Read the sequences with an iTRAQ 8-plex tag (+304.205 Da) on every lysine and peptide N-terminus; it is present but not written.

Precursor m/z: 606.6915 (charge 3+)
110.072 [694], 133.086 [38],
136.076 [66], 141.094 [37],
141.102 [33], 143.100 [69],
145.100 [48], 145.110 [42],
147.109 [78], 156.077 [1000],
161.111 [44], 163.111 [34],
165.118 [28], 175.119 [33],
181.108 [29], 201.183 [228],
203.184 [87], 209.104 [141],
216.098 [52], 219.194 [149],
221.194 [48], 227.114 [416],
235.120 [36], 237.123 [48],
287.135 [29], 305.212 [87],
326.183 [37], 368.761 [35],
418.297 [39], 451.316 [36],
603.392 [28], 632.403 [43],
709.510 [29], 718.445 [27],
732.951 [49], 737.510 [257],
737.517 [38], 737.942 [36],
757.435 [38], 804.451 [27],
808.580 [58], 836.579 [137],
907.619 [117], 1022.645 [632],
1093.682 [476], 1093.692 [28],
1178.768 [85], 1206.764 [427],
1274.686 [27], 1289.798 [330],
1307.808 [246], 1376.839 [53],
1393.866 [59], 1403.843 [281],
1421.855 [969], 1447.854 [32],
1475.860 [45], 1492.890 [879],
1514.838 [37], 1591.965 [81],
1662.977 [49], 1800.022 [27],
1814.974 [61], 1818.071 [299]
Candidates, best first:
#1 KVADALTNAVAH (prob. 99%)
Formula: C66[13C]14H136N22[15N]2O23
Calculated monoisotopic mass: 1817.0621 Da
Error: -5.2 ppm
Matched intensity: 82%
Cleavages seen: 11 of 11
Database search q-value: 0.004
Protein match: Hemoglobin subunit alpha (HBA1, P69905)
Protein positions: 62-73
Specificity: one end was not made by the enzyme
Order not fixed by the main ion series: none
Interpreted peaks:
110.072 [694] imm. H, 133.086 [38] n/a,
136.076 [66] n/a, 141.094 [37] n/a,
141.102 [33] n/a, 143.100 [69] n/a,
145.100 [48] n/a, 145.110 [42] n/a,
147.109 [78] n/a, 156.077 [1000] y1,
161.111 [44] n/a, 163.111 [34] n/a,
165.118 [28] n/a, 175.119 [33] n/a,
181.108 [29] n/a, 201.183 [228] n/a,
203.184 [87] n/a, 209.104 [141] y2-H2O,
216.098 [52] internal TN, 219.194 [149] n/a,
221.194 [48] n/a, 227.114 [416] y2,
235.120 [36] n/a, 237.123 [48] n/a,
287.135 [29] internal TNA, 305.212 [87] whole tag,
326.183 [37] y3, 368.761 [35] n/a,
418.297 [39] n/a, 451.316 [36] n/a,
603.392 [28] n/a, 632.403 [43] n/a,
709.510 [29] a1, 718.445 [27] n/a,
732.951 [49] n/a, 737.510 [257] b1,
737.517 [38] n/a, 737.942 [36] b9-H2O(2+),
757.435 [38] n/a, 804.451 [27] n/a,
808.580 [58] a2, 836.579 [137] b2,
907.619 [117] b3, 1022.645 [632] b4,
1093.682 [476] b5, 1093.692 [28] n/a,
1178.768 [85] a6, 1206.764 [427] b6,
1274.686 [27] n/a, 1289.798 [330] b7-H2O,
1307.808 [246] b7, 1376.839 [53] n/a,
1393.866 [59] a8, 1403.843 [281] b8-H2O,
1421.855 [969] b8, 1447.854 [32] n/a,
1475.860 [45] b9-NH3, 1492.890 [879] b9,
1514.838 [37] n/a, 1591.965 [81] b10,
1662.977 [49] b11, 1800.022 [27] n/a,
1814.974 [61] n/a, 1818.071 [299] precursor

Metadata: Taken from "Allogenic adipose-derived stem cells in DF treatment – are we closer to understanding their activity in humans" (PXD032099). The sample comes from Homo sapiens. Sample conditions: material: wound scraping; clinical group: neuropathic diabetic foot ulcer. Proteolysis was carried out with trypsin. Acquired on Q Exactive. Processing: isotope clusters collapsed and converted to charge 1; other peaks left as measured.